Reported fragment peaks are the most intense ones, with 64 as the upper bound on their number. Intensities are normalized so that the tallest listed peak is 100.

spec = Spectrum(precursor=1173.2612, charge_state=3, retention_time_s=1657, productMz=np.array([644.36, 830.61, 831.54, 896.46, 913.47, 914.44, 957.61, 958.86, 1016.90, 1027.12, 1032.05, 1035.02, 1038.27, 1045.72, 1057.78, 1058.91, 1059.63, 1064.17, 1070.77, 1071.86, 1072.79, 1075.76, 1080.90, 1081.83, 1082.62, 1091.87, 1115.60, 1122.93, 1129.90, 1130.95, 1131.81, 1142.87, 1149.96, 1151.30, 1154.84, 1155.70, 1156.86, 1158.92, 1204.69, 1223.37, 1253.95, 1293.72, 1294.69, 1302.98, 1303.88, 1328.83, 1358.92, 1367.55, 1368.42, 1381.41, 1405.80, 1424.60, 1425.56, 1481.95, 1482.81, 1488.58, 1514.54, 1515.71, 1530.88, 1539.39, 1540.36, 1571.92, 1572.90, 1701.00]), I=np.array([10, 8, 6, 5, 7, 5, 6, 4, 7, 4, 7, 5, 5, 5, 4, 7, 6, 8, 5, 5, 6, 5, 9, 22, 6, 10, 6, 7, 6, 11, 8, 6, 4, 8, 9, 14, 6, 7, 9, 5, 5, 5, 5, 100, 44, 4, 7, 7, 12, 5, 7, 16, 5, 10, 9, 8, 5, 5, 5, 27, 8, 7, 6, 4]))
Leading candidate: VLDINDN[+0.9840]EPVFTQDVFVGSVEELSAAHTLVMK
Estimated probability: 40%
Lower-ranked matches: VLDINDNEPVFTQDVFVGSVEELSAAHTLVMK picked at isotope +1 (20%); VLDIN[+0.9840]DNEPVFTQDVFVGSVEELSAAHTLVMK (15%); VLDINDNEPVFTQ[+0.9840]DVFVGSVEELSAAHTLVMK (15%)
Taxon: Homo sapiens
Interpreted peaks for the leading candidate:
- y23-18^3, 830.61
- b8-18, 896.46
- y9, 957.61
- y10, 1070.77
- y20^2, 1080.90
- y21^2, 1130.95
- b21-18^2, 1151.30
- y22^2, 1204.69
- y24^2, 1302.98
- y12, 1328.83
- y26^2, 1424.60
- y27^2, 1481.95
- y28^2, 1539.39

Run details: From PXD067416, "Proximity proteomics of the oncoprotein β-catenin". The analysed material came from Homo sapiens. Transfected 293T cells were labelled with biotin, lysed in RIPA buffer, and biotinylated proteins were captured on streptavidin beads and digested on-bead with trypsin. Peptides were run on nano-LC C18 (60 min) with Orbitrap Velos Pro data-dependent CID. Sample conditions: strain: HEK293T; material: cells, streptavidin pull-down of biotinylated proteins; genotype: BioID-CTNNB1 fusion, transient; treatment: biotin; dose: 50 µM biotin; time: 18 h biotin labelling; medium: DMEM with 10% fetal bovine serum. The proteins were cleaved with trypsin. Instrument = LTQ Orbitrap Velos; fragmentation = CID. Fragment m/z values are accurate only to about 0.5.